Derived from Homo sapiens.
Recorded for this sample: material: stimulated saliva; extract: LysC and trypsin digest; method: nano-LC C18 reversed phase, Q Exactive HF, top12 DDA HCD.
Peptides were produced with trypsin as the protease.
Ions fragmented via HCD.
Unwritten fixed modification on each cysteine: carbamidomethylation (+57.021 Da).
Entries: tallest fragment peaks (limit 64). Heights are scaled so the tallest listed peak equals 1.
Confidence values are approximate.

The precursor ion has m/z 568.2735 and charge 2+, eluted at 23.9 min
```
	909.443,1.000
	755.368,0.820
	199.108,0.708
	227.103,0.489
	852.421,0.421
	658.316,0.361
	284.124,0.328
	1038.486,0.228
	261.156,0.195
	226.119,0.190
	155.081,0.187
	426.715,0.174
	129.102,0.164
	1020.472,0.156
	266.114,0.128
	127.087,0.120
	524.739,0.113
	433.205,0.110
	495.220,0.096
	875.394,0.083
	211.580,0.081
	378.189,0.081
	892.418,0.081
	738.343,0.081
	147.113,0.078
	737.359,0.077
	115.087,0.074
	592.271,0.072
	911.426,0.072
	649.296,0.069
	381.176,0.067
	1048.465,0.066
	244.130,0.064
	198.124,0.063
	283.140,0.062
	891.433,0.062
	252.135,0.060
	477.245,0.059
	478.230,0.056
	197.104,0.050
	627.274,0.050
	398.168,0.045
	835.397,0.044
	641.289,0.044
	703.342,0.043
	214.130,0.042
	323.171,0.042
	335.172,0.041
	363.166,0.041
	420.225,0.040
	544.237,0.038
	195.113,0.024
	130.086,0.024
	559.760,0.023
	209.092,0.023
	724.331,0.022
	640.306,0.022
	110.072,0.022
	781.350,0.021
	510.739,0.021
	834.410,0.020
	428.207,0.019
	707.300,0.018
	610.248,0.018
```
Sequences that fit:
1) PQ(+0.98)GPPPQGDNK (confidence 99%)
Elemental formula: C48H74N14O18
Explained intensity: 90%
From protein: Basic salivary proline-rich protein 2 (PRB2, P02812)
Protein's organism: Homo sapiens
Precursor neutral mass: 1134.532 Da
Order not shown by the fragments: P6-Q7, G8-D9
Explained peaks:
147.113 → y1
261.156 → y2
433.205 → y4
658.316 → y6
755.368 → y7
378.189 → y7^2
852.421 → y8
426.715 → y8^2
909.443 → y9
1038.486 → y10
227.103 → b2
284.124 → b3
381.176 → b4
478.230 → b5
703.342 → b7
875.394 → b9
129.102 → y1-H2O
130.086 → y1-NH3
244.130 → y2-NH3
544.237 → y5-NH3
640.306 → y6-H2O
641.289 → y6-NH3
737.359 → y7-H2O
738.343 → y7-NH3
834.410 → y8-H2O
835.397 → y8-NH3
891.433 → y9-H2O
892.418 → y9-NH3
1020.472 → y10-H2O
510.739 → y10-H2O^2
209.092 → b2-H2O
266.114 → b3-H2O
363.166 → b4-H2O
199.108 → a2
559.760 → precursor-NH3^2
127.087 → internal GP-CO
155.081 → internal GP
195.113 → internal PP
198.124 → internal PQ-CO
226.119 → internal PQ
252.135 → internal GPP
283.140 → internal PQG
323.171 → internal PPQ
398.168 → internal PQGD
420.225 → internal PPPQ
477.245 → internal PPPQG
495.220 → internal PPQGD
592.271 → internal PPPQGD